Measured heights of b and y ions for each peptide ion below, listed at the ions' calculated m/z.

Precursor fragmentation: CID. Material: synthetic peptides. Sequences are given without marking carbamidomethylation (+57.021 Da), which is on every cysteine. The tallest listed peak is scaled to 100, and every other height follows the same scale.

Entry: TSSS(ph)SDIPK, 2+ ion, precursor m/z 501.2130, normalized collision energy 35
[147.113 6] [y1]
[189.087 31] [b2]
[244.166 66] [y2]
[276.119 6] [b3]
[357.250 14] [y3]
[363.657 2] [y6++]
[407.173 73] [y7++]
[443.117 100] [b4]
[450.689 14] [y8++]
[472.277 17] [y4]
[530.149 3] [b5]
[559.309 2] [y5]
[645.176 8] [b6]
[726.307 14] [y6]
[758.260 26] [b7]
[813.339 63] [y7]
[855.313 8] [b8]
[900.371 3] [y8]

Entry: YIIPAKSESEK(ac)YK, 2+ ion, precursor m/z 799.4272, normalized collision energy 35
[277.155 13] [b2]
[310.176 2] [y2]
[390.239 3] [b3]
[480.282 4] [y3]
[520.767 6] [y8++]
[556.285 3] [y9++]
[558.329 1] [b5]
[604.812 100] [y10++]
[609.324 1] [y4]
[661.354 39] [y11++]
[696.356 7] [y5]
[825.399 4] [y6]
[902.498 2] [b8]
[912.431 24] [y7]
[1040.526 7] [y8]
[1111.563 5] [y9]
[1118.573 2] [b10]
[1208.616 84] [y10]
[1288.678 3] [b11]
[1321.700 6] [y11]
[1451.742 2] [b12]

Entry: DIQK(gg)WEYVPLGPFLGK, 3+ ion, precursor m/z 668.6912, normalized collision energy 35
[229.118 2] [b2]
[357.177 4] [b3]
[414.753 72] [y8++]
[457.722 1] [b6++]
[464.287 8] [y4]
[539.254 8] [b7++]
[561.340 8] [y5]
[588.788 56] [b8++]
[599.315 3] [b4]
[610.340 1] [y11++]
[618.361 22] [y6]
[637.314 6] [b9++]
[693.856 8] [b10++]
[703.379 5] [y12++]
[722.367 9] [b11++]
[731.445 7] [y7]
[785.394 3] [b5]
[824.448 5] [y13++]
[828.498 100] [y8]
[844.428 1] [b13++]
[888.478 5] [y14++]
[900.970 6] [b14++]
[914.437 3] [b6]
[927.566 2] [y9]
[1077.500 9] [b7]
[1090.630 1] [y10]
[1176.568 24] [b8]

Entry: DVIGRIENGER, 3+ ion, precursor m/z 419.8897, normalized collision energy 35
[215.103 12] [b2]
[328.187 3] [b3]
[465.741 24] [y8++]
[522.283 100] [y9++]

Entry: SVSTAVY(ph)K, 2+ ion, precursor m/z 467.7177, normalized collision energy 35
[187.108 23] [b2]
[274.140 4] [b3]
[375.187 8] [b4]
[390.142 5] [y2]
[446.225 5] [b5]
[489.211 15] [y3]
[545.293 2] [b6]
[560.248 9] [y4]
[661.296 9] [y5]
[748.328 100] [y6]

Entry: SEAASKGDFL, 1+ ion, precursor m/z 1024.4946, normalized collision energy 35
[359.156 6] [b4]
[446.188 16] [b5]
[574.283 12] [b6]
[579.314 45] [y5]
[631.305 21] [b7]
[666.346 56] [y6]
[737.383 23] [y7]
[746.332 100] [b8]
[808.420 56] [y8]
[893.400 91] [b9]
[937.463 2] [y9]

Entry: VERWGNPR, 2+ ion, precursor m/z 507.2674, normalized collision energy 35
[175.119 3] [y1]
[229.118 5] [b2]
[272.172 12] [y2]
[286.153 2] [b4++]
[314.664 3] [b5++]
[315.161 3] [y5++]
[371.685 3] [b6++]
[385.219 22] [b3]
[386.215 14] [y3]
[393.212 100] [y6++]
[420.212 3] [b7++]
[443.236 33] [y4]
[457.733 10] [y7++]
[571.299 5] [b4]
[628.320 5] [b5]
[629.315 40] [y5]
[742.363 29] [b6]
[839.416 5] [b7]

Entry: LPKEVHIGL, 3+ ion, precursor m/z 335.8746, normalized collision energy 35
[132.102 2] [y1]
[189.123 2] [y2]
[302.207 2] [y3]
[352.708 4] [b6++]
[398.240 3] [y7++]
[409.250 4] [b7++]
[437.761 25] [b8++]
[446.766 100] [y8++]

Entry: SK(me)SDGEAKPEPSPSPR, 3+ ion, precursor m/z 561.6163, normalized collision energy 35
[228.632 2] [y4++]
[230.150 4] [b2]
[317.182 2] [b3]
[320.674 14] [y6++]
[409.206 3] [b8++]
[432.209 16] [b4]
[433.722 29] [y8++]
[456.257 15] [y4]
[457.733 6] [b9++]
[489.230 2] [b5]
[497.769 5] [y9++]
[522.254 38] [b10++]
[533.288 29] [y10++]
[543.289 5] [y5]
[614.296 3] [b12++]
[618.273 27] [b6]
[626.320 12] [y12++]
[640.341 100] [y6]
[683.833 4] [y13++]
[689.310 31] [b7]
[706.339 7] [b14++]
[727.350 16] [y14++]
[769.384 5] [y7]
[817.405 48] [b8]
[866.437 53] [y8]
[1043.500 4] [b10]

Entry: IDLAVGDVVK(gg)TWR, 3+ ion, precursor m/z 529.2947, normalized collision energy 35
[175.119 4] [y1]
[229.118 23] [b2]
[342.202 12] [b3]
[352.696 13] [y4++]
[361.198 8] [y2]
[402.230 11] [y5++]
[413.239 10] [b4]
[451.764 13] [y6++]
[462.246 21] [y3]
[509.277 6] [y7++]
[512.308 26] [b5]
[537.788 9] [y8++]
[562.819 3] [b10++]
[587.322 74] [y9++]
[613.343 7] [b11++]
[622.841 44] [y10++]
[679.383 100] [y11++]
[684.356 7] [b7]
[704.384 17] [y4]
[706.383 2] [b12++]
[736.896 49] [y12++]
[783.425 9] [b8]
[803.452 5] [y5]
[882.493 3] [b9]
[902.521 1] [y6]
[1074.569 2] [y8]

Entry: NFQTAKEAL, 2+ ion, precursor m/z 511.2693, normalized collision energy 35
[203.139 5] [y2]
[262.119 3] [b2]
[332.182 3] [y3]
[380.714 4] [y7++]
[390.177 9] [b3]
[410.203 26] [b7++]
[445.722 100] [b8++]
[454.248 11] [y8++]
[460.277 6] [y4]
[491.225 7] [b4]
[531.314 6] [y5]
[562.262 3] [b5]
[632.361 13] [y6]
[690.357 3] [b6]
[760.420 11] [y7]
[819.400 23] [b7]
[890.437 44] [b8]